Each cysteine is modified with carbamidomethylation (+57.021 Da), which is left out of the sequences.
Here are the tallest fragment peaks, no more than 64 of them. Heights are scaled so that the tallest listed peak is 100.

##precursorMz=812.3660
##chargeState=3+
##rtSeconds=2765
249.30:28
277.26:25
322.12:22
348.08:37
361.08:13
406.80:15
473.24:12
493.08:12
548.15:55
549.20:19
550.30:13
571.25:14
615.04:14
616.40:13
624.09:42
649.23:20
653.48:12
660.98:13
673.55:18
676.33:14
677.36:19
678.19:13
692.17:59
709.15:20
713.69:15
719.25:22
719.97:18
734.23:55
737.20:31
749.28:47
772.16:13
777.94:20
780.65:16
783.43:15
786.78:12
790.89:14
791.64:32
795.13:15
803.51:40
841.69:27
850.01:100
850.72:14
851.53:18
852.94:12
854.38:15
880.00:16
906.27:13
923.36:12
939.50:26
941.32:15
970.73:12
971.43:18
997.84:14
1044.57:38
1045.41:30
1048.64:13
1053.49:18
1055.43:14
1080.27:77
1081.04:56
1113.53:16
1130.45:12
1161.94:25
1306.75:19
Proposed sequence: IYAM[Oxidation]EISDNPGDHELGEPEFR
Match probability: 0.99
Close rivals: none found
Modified residues: oxidation on M4
Theoretical neutral mass: 2434.0747 Da
Explained intensity: 49%
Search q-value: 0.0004
Taxon: Mus musculus
Fragment ions:
322.12 → y2
348.08 → b3
548.15 → y4
549.20 → y4 M+1
624.09 → b5
677.36 → y5
692.17 → y12++
719.25 → b6-H2O
734.23 → y6
737.20 → b6
749.28 → y13++
850.01 → y15++
851.53 → b15++
880.00 → b16++
906.27 → y16++
971.43 → y17++
1044.57 → y18++
1053.49 → b9
1080.27 → y19++
1113.53 → y9
1161.94 → y20++

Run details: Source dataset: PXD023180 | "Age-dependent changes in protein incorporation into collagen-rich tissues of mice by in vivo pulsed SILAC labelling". Sample: Mus musculus. The digestion used trypsin. Precursors were fragmented using CID. The fragment scans are low resolution (about ±0.5 m/z).